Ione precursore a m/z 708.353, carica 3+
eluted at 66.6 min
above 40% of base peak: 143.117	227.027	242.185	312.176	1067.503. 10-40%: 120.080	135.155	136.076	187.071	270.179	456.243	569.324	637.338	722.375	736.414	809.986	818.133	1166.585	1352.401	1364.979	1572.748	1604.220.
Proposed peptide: [Carbamidomethyl]-IVGELEQMVSEDVPLDHR
Conf.: weak, 40%
Observed mass: 2122.037 Da
Ions assigned: 143.117 [a1], 312.176 [y2], 242.185 [a2], 1067.503 [y9], 637.338 [y5], 1166.585 [y10], 569.324 [b5], 736.414 [y6], 456.243 [b4], 187.071 [int(GE)], 270.179 [b2]

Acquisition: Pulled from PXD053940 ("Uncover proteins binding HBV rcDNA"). Species: Homo sapiens. Sample conditions: strain: HepG2-NTCP-K7; material: cell extract; time: 5 min; extract: streptavidin bead pull-down, urea elution. Proteins were proteolysed with trypsin. Tandem mass spectra were obtained on Orbitrap Exploris 480 by means of HCD fragmentation.